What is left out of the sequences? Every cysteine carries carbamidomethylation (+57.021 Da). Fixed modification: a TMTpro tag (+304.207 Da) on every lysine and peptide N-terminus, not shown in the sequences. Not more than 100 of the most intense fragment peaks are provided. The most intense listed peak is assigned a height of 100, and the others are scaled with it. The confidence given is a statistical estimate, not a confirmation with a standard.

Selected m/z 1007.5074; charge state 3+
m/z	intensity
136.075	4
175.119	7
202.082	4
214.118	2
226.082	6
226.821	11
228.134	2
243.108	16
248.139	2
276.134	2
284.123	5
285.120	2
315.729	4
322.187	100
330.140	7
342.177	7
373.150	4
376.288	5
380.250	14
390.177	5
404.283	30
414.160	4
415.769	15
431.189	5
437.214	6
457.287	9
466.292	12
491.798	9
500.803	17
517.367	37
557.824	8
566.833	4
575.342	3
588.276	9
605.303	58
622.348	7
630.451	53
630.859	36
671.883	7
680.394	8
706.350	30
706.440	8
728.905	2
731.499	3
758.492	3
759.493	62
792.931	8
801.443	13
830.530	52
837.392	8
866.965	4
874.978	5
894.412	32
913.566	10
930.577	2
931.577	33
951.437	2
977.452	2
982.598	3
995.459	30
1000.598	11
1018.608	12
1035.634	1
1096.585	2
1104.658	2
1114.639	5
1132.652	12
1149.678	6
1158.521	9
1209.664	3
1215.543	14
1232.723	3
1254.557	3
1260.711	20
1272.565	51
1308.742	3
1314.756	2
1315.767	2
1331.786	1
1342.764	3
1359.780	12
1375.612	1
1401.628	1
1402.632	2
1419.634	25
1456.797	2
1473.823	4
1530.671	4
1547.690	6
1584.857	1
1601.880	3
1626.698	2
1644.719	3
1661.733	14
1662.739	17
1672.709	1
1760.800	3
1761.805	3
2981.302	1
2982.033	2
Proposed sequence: VLIEATSNQVNQFGGYTGMTPADFR 99%
Mods: only the fixed ones | Molecular formula: C127[13C]7H207N33[15N]2O42S | Calculated monoisotopic mass: 3019.5034 Da | Bond coverage: 23 of 24
What each peak is: 136.08 is immonium Y, 175.12 is y1, 202.08 is SN internal, 214.12 is VN internal, 228.13 is QV internal, 243.11 is NQ internal, 248.14 is QF-CO internal, 276.13 is QF internal, 284.12 is PAD internal, 322.19 is y2, 330.14 is SNQ internal, 342.18 is NQV internal, 376.29 is a1, 390.18 is NQF internal, 404.28 is b1, 431.19 is TSNQ internal, 437.21 is y3, 517.37 is b2, 588.28 is y5-NH3, 605.30 is y5, 630.45 is b3, 706.35 is y6, 731.50 is a4, 759.49 is b4, 830.53 is b5, 837.39 is y7, 894.41 is y8, 913.57 is b6-H2O, 931.58 is b6, 977.45 is y9-H2O, 995.46 is y9, 1000.60 is b7-H2O, 1018.61 is b7, 1104.66 is a8, 1114.64 is b8-H2O, 1132.65 is b8, 1158.52 is y10, 1215.54 is y11, 1232.72 is a9, 1254.56 is y12-H2O, 1260.71 is b9, 1272.57 is y12, 1331.79 is a10, 1359.78 is b10, 1401.63 is y13-H2O, 1419.63 is y13, 1456.80 is b11-NH3, 1473.82 is b11, 1530.67 is y14-NH3, 1547.69 is y14, 1584.86 is b12-NH3, 1601.88 is b12, 1644.72 is y15-NH3, 1661.73 is y15, 1662.74 is y15 M+1, 1760.80 is y16, 1761.81 is y16 M+1

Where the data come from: Proteins were digested with trypsin. Spectra from Orbitrap Fusion Lumos.